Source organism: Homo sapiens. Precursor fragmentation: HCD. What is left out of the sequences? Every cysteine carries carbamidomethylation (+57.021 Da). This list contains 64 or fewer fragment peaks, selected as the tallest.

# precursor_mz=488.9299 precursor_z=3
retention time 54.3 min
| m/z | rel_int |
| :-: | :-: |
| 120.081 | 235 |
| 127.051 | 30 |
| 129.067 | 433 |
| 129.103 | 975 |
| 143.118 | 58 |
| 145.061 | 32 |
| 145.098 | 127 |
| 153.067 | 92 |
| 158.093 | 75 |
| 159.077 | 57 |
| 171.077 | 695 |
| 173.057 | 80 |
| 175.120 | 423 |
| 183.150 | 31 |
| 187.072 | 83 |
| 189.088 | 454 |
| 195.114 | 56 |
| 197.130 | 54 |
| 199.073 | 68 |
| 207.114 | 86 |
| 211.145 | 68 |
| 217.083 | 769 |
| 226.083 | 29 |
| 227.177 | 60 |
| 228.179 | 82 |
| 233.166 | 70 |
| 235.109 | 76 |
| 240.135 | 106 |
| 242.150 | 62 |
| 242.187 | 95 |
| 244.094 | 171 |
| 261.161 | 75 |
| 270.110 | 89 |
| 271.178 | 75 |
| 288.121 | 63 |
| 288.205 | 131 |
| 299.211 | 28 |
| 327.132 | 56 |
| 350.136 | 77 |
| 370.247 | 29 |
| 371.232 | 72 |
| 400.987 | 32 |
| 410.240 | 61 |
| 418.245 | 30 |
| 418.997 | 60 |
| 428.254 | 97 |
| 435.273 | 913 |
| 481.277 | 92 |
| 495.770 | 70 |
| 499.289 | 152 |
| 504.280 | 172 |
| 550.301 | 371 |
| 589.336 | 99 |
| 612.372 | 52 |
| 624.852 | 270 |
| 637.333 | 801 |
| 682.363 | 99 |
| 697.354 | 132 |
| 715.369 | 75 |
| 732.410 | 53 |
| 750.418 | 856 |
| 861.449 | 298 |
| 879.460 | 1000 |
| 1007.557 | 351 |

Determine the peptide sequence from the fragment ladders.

The uncharged mass of the precursor at m/z 488.9299 (3+) is 1463.768 Da.

y series, read from the C-terminus, starting from water plus a proton (19.018):
y1 175.120: +156.102 = R
y2 288.205: +113.085 = L/I
y3 435.273: +147.068 = F
y4 550.301: +115.028 = D
y5 637.333: +87.032 = S
y6 750.418: +113.085 = L/I
y7 879.460: +129.042 = E
y8 1007.557: +128.097 = K
Delta (MH+ - last y): 457.22 = a gap (residues unknown)

Beginning at a proton (1.007), read the b ions from the N-terminus:
b2 217.083: +216.076 = perhaps D + T, or E + S (order unknown)
b3 288.121: +71.038 = A
b(n) 715.369: +427.248 = a gap (residues unknown)

Joining the ladders at b 288.121 and y 1007.557: 170.10 = perhaps A + V, or G + L/I (order unknown)

So far the sequence reads {216.076}A{170.10}KELSDFLR, with masses in place of the unread parts. Each L may be isoleucine.

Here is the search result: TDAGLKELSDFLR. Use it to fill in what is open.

216.076: TD, 216.075 by calculation
170.10: GL, 170.106 by calculation
Whole peptide: calculated 1463.762 Da, measured 1463.768.

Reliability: 0.99
What each peak is: [(879.460, "y7"), (435.273, "y3"), (750.418, "y6"), (637.333, "y5"), (217.083, "b2"), (189.088, "a2"), (129.067, "internal AG"), (175.120, "y1"), (550.301, "y4"), (1007.557, "y8"), (861.449, "y7-H2O"), (624.852, "y11^2"), (120.081, "imm(F)"), (504.280, "y8^2"), (244.094, "internal DAG"), (697.354, "b7-H2O"), (288.205, "y2"), (589.336, "y10^2"), (682.363, "y12^2"), (428.254, "internal GLKE"), (242.187, "internal LK"), (270.110, "b3-H2O"), (187.072, "internal DA"), (350.136, "internal SDF"), (271.178, "y2-NH3"), (158.093, "y1-NH3"), (261.161, "internal FL"), (715.369, "b7"), (371.232, "internal LKE"), (233.166, "internal FL-CO"), (495.770, "y8-NH3^2"), (199.073, "b2-H2O"), (288.121, "b3"), (242.150, "internal AGL"), (159.077, "internal DA-CO"), (327.132, "b4-H2O"), (732.410, "y6-H2O"), (418.245, "y3-NH3"), (370.247, "internal AGLK"), (299.211, "internal GLK")]